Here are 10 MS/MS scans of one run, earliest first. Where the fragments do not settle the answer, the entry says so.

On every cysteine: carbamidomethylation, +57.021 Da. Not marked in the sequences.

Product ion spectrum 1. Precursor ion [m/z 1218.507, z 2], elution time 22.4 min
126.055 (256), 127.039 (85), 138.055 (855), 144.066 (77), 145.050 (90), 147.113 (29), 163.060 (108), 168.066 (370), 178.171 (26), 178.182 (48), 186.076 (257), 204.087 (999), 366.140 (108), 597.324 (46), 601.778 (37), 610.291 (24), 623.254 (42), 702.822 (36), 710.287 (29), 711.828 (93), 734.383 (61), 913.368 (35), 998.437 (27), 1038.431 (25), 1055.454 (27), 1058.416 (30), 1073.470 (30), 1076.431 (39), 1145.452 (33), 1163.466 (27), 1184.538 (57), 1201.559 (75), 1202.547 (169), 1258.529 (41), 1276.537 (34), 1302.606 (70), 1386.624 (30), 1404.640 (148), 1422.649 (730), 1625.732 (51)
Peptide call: ENQN(+1216.42)HSYSLK
How sure: 90%
Measured neutral mass: 2434.999 Da
Ion assignments: HexNAc oxonium 204.087, HexNAc fragment oxonium 138.055, Y1 1422.649, HexNAc-2H2O oxonium 168.066, HexNAc-H2O oxonium 186.076, HexHexNAc oxonium 366.140, Y1++ 711.828, HexNAc fragment oxonium 144.066, y6 734.383, Y2 1625.732, y5 597.324, b5 623.254, b9 1073.470, b6 710.287, y1 147.113, b9-H2O 1055.454, Y0++ 610.291

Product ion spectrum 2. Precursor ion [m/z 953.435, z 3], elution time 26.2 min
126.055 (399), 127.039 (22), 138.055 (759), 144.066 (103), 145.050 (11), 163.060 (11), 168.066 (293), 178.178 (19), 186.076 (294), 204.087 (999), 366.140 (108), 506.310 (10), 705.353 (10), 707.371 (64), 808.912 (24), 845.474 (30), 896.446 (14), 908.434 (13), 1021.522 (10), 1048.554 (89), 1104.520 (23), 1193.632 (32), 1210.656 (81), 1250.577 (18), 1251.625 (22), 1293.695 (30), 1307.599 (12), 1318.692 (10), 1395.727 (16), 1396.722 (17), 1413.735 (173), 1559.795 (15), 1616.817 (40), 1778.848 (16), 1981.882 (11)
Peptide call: unassigned
Measured neutral mass: 2857.283 Da

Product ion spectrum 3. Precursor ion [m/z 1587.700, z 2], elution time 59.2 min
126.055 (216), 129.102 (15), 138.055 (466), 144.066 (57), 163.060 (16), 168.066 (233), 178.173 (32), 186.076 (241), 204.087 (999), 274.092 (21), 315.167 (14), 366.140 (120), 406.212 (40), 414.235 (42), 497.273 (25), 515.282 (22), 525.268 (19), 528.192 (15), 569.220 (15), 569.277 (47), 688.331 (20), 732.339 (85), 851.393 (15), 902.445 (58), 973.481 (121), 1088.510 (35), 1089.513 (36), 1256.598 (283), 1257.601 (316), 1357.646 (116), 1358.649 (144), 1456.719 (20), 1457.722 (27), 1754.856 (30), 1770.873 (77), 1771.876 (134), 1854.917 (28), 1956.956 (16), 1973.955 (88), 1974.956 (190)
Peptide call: ISNVTPADAGIYYCVK with an N-glycan of about 1404 Da, composition not settled
How sure: 90%
Measured neutral mass: 3173.385 Da
Ion assignments: HexNAc oxonium 204.087, HexNAc fragment oxonium 138.055, y11 isotope 1257.601, y11 1256.598, HexNAc-H2O oxonium 186.076, HexNAc-2H2O oxonium 168.066, Y1 isotope 1974.956, y12 isotope 1358.649, Y0 isotope 1771.876, y8 973.481, HexHexNAc oxonium 366.140, y12 1357.646, Y1 1973.955, y5 732.339, Y0 1770.873, y7 902.445, HexNAc fragment oxonium 144.066, y4 569.277, b4 414.235, y3 406.212, y9 isotope 1089.513, y9 1088.510, y13 isotope 1457.722, b5-H2O 497.273, b5 515.282, y13 1456.719, internal-PADAGI 525.268, y1-H2O 129.102, Hex2HexNAc oxonium 528.192, b3 315.167

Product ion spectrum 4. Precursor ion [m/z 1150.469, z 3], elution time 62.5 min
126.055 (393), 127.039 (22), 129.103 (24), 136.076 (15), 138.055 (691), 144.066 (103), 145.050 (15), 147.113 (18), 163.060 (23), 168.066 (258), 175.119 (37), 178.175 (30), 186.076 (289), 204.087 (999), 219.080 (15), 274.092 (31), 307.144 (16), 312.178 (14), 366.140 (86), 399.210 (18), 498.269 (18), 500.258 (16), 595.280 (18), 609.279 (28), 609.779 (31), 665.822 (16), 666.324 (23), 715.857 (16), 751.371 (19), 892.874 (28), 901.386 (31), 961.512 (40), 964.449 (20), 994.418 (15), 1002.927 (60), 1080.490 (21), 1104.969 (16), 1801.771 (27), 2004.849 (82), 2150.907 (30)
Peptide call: SMVDFMNTDN(+1647.61)FTSHR
How sure: 90%
Measured neutral mass: 3448.385 Da
Ion assignments: HexNAc oxonium 204.087, HexNAc fragment oxonium 138.055, HexNAc-H2O oxonium 186.076, HexNAc-2H2O oxonium 168.066, HexNAc fragment oxonium 144.066, HexHexNAc oxonium 366.140, Y1 2004.849, Y1++ 1002.927, y1 175.119, Y0++ 901.386, Y1+Fuc 2150.907, Y0 1801.771, y3 399.210, y4 500.258, b2 219.080, y2 312.178

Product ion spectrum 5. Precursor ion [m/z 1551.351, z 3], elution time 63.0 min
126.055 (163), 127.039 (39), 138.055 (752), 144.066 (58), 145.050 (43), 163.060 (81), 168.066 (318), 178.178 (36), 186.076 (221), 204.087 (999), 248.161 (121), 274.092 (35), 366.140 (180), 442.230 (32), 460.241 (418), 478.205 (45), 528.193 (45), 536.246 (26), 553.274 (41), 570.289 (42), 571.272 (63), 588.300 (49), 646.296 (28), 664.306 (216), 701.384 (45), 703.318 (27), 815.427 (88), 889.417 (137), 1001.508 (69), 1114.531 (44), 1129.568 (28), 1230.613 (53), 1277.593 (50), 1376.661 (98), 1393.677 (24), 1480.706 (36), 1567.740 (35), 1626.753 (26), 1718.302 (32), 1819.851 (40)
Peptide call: VSPDHQPQPQYVSYNQSSYTQWNLQPDTK plus an N-glycan near 1216 Da; its composition is open
How sure: 90%
Measured neutral mass: 4651.031 Da
Ion assignments: HexNAc oxonium 204.087, HexNAc fragment oxonium 138.055, y4 460.241, HexNAc-2H2O oxonium 168.066, HexNAc-H2O oxonium 186.076, b6 664.306, HexHexNAc oxonium 366.140, b8 889.417, y2 248.161, b12 1376.661, y7 815.427, y8 1001.508, y5-NH3 571.272, HexNAc fragment oxonium 144.066, y10 1230.613, b11 1277.593, y5 588.300, y6 701.384, internal-PDHQ 478.205, Hex2HexNAc oxonium 528.193, b10 1114.531, y5-H2O 570.289, Y1++ 1819.851, y12 1480.706, y13 1567.740, y4-H2O 442.230, Y0++ 1718.302, b6-H2O 646.296, y9 1129.568, internal-PDHQPQ 703.318, b14 1626.753, b5 536.246, y11 1393.677

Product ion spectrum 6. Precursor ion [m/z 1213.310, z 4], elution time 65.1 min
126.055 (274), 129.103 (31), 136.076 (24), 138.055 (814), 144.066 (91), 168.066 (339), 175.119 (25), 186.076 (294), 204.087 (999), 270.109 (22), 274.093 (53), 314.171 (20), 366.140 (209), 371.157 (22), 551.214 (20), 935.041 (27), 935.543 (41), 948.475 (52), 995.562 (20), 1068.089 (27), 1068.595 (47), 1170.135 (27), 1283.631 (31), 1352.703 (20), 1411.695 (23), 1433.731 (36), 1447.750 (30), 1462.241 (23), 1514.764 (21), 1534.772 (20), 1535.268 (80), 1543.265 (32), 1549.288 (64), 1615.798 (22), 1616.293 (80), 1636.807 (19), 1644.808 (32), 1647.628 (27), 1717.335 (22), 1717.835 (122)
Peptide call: VDVIVANLTVTDKDQPHTPAWNAAYR, glycosylated (about 1956 Da of glycan, composition uncertain)
How sure: 90%
Measured neutral mass: 4849.211 Da
Ion assignments: HexNAc oxonium 204.087, HexNAc fragment oxonium 138.055, HexNAc-2H2O oxonium 168.066, HexNAc-H2O oxonium 186.076, HexHexNAc oxonium 366.140, HexNAc fragment oxonium 144.066, Y1++ 1549.288, y8 948.475, y11 1283.631, Y0++ 1447.750, y1 175.119, Y immonium 136.076, y12 1411.695, b3 314.171, y14-H2O 1636.807

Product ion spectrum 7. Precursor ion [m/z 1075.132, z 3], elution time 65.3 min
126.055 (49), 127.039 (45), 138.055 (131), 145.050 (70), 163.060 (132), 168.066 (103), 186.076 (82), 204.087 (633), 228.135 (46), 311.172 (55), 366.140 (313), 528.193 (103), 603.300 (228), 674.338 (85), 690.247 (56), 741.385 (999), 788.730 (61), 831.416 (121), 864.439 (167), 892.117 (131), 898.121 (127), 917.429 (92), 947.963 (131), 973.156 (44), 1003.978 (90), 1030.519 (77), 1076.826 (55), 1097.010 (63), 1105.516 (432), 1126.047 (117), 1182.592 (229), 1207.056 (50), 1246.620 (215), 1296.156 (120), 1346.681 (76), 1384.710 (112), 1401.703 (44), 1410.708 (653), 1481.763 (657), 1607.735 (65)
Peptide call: unassigned
Measured neutral mass: 3222.374 Da

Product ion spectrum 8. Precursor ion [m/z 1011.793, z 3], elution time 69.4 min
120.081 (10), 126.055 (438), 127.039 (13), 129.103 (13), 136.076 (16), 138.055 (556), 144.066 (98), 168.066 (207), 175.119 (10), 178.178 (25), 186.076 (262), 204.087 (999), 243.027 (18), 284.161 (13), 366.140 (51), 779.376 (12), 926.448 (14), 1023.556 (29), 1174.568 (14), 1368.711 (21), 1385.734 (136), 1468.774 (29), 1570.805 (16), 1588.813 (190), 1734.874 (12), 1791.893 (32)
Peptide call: no reliable match
Measured neutral mass: 3032.357 Da

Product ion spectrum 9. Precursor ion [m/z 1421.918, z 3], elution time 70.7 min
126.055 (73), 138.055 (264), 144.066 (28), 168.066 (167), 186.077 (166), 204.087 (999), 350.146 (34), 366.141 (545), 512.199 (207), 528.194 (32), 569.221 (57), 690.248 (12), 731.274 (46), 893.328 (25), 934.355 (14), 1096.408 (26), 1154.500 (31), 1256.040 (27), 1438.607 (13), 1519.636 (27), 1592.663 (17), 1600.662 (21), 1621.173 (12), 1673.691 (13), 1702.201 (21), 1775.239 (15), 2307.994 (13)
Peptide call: no reliable match
Measured neutral mass: 4262.732 Da

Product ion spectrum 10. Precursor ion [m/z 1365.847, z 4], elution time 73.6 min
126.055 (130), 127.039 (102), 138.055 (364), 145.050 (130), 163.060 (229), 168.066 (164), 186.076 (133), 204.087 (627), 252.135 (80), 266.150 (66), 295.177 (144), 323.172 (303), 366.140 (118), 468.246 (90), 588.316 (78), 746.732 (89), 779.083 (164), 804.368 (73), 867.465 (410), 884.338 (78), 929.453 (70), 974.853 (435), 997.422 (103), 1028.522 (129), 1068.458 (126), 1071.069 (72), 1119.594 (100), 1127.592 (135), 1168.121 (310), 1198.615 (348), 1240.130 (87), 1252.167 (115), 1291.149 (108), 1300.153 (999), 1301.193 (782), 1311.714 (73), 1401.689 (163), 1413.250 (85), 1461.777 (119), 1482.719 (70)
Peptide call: YIITWDHVVALSNESTVTGYK plus an N-glycan near 3064 Da; its composition is open
How sure: 90%
Measured neutral mass: 5459.359 Da
Ion assignments: Y1++ 1300.153, HexNAc oxonium 204.087, HexNAc fragment oxonium 138.055, HexNAc-2H2O oxonium 168.066, Y2++ 1401.689, b9 1127.592, HexNAc-H2O oxonium 186.076, b8 1028.522, HexHexNAc oxonium 366.140, y4 468.246, b11 1311.714, b7 929.453, Y3++ 1482.719

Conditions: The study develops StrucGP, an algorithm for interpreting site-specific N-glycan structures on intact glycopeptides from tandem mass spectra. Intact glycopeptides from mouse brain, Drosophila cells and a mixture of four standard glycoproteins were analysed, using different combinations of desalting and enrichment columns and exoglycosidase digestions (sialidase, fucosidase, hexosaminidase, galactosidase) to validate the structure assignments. Proteins reduced (DTT), alkylated (iodoacetamide), trypsin digested twice, desalted on C18/HLB; intact glycopeptides enriched by Oasis MAX and/or ZIC-HILIC in different orders; some treated with exoglycosidases; LC-MS/MS on Orbitrap Fusion Lumos with stepped collision energy. The peptides result from digestion with trypsin. Peptides were fragmented with HCD and the spectra were recorded on Orbitrap Fusion Lumos.